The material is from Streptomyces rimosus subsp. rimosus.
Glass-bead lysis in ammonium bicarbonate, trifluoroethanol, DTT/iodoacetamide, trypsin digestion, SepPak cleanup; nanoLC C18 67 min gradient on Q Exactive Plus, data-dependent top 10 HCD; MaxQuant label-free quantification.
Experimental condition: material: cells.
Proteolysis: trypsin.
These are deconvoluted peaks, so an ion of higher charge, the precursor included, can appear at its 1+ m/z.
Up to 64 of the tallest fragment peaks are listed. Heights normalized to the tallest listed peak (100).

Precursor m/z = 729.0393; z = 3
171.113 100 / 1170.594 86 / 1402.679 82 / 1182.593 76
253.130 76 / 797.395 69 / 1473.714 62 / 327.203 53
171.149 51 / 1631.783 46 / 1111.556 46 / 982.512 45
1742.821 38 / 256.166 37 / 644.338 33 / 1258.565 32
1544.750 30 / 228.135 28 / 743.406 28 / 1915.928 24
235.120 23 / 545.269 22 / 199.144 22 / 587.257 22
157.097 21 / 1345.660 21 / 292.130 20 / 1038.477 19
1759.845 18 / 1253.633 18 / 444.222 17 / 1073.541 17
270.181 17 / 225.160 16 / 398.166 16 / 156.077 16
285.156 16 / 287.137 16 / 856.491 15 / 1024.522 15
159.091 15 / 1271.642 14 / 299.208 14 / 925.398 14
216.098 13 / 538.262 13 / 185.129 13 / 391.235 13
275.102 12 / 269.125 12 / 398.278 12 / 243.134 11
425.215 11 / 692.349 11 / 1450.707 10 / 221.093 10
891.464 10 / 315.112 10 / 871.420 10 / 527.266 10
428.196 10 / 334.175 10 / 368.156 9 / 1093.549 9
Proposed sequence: AVVGVQSAAGYAEGKPLHASWS 99%
Formula: C98H149N27O30 | Theoretical neutral mass: 2184.0964 Da | Matched intensity: 63% | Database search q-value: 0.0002 | Species: Streptomyces rimosus | Precursor neutral mass: 2184.096 Da | Residues the ladder does not order: A1-V2, G14-K15, P16-L17, H18-S20, W21-S22
Peak labels: 157.097 (internal-VG) | 159.091 (imm(W)) | 171.113 (b2) | 171.149 (internal-VV-CO) | 199.144 (internal-VV) | 216.098 (internal-QS) | 221.093 (internal-GY) | 228.135 (internal-VQ) | 256.166 (internal-VVG) | 269.125 (internal-QSA-H2O) | 270.181 (b3) | 285.156 (internal-GVQ) | 287.137 (internal-QSA) | 292.130 (y2) | 299.208 (a4) | 327.203 (b4) | 587.257 (y5) | 692.349 (internal-PLHASW) | 797.395 (y7) | 871.420 (y17-H2O(2+)) | 982.512 (y9) | 1093.549 (y10-H2O) | 1111.556 (y10) | 1182.593 (y11) | 1345.660 (y12) | 1402.679 (y13) | 1473.714 (y14) | 1544.750 (y15) | 1631.783 (y16) | 1742.821 (y17-NH3) | 1759.845 (y17) | 1915.928 (y19)